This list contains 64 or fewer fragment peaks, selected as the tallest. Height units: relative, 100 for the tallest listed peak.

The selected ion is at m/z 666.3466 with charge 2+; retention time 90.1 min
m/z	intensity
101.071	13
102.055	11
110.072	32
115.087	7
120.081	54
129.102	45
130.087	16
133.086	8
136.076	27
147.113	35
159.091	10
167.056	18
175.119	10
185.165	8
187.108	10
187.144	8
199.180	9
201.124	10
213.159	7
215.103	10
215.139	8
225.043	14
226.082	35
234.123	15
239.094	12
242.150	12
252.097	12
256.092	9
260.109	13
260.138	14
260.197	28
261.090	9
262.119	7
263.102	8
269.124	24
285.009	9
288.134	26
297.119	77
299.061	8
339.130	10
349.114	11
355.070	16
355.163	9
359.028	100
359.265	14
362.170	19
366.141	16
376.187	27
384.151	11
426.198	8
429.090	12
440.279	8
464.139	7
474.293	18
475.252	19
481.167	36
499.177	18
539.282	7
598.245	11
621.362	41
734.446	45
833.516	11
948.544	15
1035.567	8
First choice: (-17.03)-QNASDVIFDVLK (firm, 99%)
Molecular formula: C60H94N14O20 | Monoisotopic mass: 1330.6769 Da | Precursor mass error: +1.3 ppm | Cleavages seen: 10 of 11 | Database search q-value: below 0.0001 | Neutral mass: 1330.679 Da | Order not fixed by the main ion series: Q1-N2
What each peak is:
ion	m/z
b3	297.12
Imm-F	120.08
y6	734.45
y1-H2O	129.10
y5	621.36
b5-H2O	481.17
y1	147.11
b2	226.08
y2	260.20
int. IFD	376.19
a3	269.12
int. FDV	362.17
int. DVIF	475.25
b5	499.18
y4	474.29
y1-NH3	130.09
b4-H2O	366.14
y8	948.54
y3	359.27
Imm-Q	101.07
y7	833.52
b6	598.25
b4	384.15
int. DV	215.10
int. DV-CO	187.11
int. VI-CO	185.17
y9	1035.57
int. FD	263.10
int. VI	213.16

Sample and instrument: Taxon: Drosophila melanogaster. Cleavage enzyme: trypsin. Fragmentation: HCD; instrument: Q Exactive.